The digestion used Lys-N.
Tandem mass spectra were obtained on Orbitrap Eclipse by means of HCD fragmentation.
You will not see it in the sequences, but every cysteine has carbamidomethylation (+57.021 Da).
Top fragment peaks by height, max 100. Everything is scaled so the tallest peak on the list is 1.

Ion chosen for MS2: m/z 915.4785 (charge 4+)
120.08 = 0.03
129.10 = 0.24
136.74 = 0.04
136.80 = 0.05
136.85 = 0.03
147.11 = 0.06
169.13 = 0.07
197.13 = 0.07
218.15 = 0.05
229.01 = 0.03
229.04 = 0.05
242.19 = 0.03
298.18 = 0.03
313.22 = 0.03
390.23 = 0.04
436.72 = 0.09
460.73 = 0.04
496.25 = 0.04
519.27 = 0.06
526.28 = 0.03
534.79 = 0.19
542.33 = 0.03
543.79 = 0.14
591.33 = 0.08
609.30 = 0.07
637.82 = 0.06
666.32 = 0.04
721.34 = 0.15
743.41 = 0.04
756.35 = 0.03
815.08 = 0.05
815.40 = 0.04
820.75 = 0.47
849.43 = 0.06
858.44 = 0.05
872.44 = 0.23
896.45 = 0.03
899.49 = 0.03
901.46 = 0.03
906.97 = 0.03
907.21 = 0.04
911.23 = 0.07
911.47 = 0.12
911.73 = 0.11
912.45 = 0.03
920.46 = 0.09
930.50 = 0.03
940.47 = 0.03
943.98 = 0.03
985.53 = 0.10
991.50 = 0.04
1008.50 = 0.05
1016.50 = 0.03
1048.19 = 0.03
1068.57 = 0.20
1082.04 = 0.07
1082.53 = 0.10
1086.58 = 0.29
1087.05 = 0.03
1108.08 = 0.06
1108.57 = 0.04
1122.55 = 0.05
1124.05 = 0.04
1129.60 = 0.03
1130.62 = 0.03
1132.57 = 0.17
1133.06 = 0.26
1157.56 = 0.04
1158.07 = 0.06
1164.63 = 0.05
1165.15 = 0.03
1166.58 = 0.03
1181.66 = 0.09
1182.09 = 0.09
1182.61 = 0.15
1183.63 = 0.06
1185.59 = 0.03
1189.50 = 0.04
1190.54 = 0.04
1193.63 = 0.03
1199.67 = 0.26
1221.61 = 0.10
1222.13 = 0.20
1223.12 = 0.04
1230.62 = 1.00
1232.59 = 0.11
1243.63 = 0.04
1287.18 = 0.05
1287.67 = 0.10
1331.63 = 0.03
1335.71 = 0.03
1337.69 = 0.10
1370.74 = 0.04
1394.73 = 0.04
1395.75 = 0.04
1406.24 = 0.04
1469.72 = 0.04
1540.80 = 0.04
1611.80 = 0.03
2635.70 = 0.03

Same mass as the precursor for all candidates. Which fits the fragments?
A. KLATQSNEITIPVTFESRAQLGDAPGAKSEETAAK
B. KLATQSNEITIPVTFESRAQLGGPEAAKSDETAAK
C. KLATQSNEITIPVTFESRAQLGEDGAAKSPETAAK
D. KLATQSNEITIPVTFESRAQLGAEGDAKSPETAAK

B fits best. b and y ions that find a matching peak: 33 for A, 38 for B, 31 for C and 31 for D.

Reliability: near certain
Fragment annotation: imm. F (120.08) | y1-H2O+ (129.10) | y1+ (147.11) | int(PV-CO) (169.13) | int(PV) (197.13) | y2+ (218.15) | b2+ (242.19) | int(PVT) (298.18) | b3+ (313.22) | y4+ (390.23) | b8++ (436.72) | y9++ (460.73) | y10++ (496.25) | y5+ (519.27) | b10-H2O++ (534.79) | b5+ (542.33) | b10++ (543.79) | b11-H2O++ (591.33) | y12++ (609.30) | y13++ (637.82) | y14++ (666.32) | y7+ (721.34) | b7+ (743.41) | y24+++ (820.75) | y8+ (849.43) | y25+++ (858.44) | b8+ (872.44) | parent-NH3++++ (911.23) | parent-NH3++++ M+1 (911.47) | parent-NH3++++ M+2 (911.73) | y9+ (920.46) | b17++ (930.50) | y19++ (943.98) | b9+ (985.53) | y10+ (991.50) | y20++ (1008.50) | b10-H2O+ (1068.57) | y21++ (1082.04) | y31+++ (1082.53) | b10+ (1086.58) | b20++ (1108.08) | y22-NH3++ (1124.05) | y22++ (1132.57) | y22++ M+1 (1133.06) | b21++ (1164.63) | b11-H2O+ (1181.66) | y23++ (1182.09) | b11+ (1199.67) | y24-H2O++ (1221.61) | y24++ (1230.62) | y25++ (1287.18) | y14+ (1331.63) | y26++ (1337.69)